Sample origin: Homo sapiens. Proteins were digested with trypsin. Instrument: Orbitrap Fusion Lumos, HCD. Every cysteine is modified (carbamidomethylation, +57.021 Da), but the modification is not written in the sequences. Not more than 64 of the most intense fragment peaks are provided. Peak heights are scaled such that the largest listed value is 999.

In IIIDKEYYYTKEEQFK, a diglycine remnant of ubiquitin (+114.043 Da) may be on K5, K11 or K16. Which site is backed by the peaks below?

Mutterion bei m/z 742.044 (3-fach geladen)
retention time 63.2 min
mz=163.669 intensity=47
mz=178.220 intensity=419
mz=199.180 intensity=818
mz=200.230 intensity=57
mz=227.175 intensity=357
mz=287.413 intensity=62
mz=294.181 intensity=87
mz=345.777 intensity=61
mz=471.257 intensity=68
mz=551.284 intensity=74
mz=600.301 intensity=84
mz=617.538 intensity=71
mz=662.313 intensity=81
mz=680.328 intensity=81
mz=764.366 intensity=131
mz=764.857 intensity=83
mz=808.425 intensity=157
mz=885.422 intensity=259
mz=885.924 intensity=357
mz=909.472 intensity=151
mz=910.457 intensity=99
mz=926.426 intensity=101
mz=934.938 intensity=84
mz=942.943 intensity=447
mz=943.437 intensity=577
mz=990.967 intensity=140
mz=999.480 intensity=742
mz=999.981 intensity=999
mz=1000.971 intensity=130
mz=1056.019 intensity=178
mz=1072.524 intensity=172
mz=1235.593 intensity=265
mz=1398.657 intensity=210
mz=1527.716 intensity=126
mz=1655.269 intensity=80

The ion evidence from y8 at 1072.524, y9 at 1235.593 and y10 at 1398.657 matches a modified K5 and not a modification on K11. Modification at K5 explains y8 at 1072.524, y9 at 1235.593 and y10 at 1398.657; modification at K16 does not. The modified site is K5, giving IIIDK[GG]EYYYTKEEQFK.

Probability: 99%
Peak annotations: 199.18 [a2] | 227.18 [b2] | 294.18 [y2] | 471.26 [IDK[GG] internal] | 551.28 [y4] | 600.30 [IDK[GG]E internal] | 662.31 [y5-H2O] | 680.33 [y5] | 764.37 [y11++] | 808.43 [y6] | 885.42 [y12++] | 885.92 [y12++ iso1] | 909.47 [y7] | 942.94 [y13++] | 943.44 [y13++ iso1] | 990.97 [y14-NH3++] | 999.48 [y14++] | 999.98 [y14++ iso1] | 1056.02 [y15++] | 1072.52 [y8] | 1235.59 [y9] | 1398.66 [y10] | 1527.72 [y11]